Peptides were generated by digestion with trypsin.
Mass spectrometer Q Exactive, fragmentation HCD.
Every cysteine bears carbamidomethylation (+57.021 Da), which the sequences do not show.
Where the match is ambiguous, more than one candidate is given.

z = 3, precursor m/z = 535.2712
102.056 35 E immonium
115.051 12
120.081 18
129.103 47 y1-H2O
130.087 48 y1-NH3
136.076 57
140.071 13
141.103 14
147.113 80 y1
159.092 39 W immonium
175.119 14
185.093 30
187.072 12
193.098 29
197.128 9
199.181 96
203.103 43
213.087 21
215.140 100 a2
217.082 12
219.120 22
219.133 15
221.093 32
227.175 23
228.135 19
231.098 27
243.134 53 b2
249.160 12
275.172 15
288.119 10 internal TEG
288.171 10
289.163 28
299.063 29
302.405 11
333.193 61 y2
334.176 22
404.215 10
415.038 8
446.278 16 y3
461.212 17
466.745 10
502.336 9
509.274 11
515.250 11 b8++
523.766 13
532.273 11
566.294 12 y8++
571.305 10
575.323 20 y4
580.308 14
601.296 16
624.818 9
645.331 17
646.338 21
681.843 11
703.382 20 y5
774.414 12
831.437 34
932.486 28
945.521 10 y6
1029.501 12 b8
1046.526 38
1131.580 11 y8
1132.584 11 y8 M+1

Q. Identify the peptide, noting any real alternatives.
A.
* IETEGEK[GG]QELWK [very strong]

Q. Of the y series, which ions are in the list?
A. y1, y2, y3, y4, y5, y6 and y8.

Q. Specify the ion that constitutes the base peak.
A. The m/z 215.140 peak is a2, meaning the first 2 residues (IE), charge 1+, minus CO.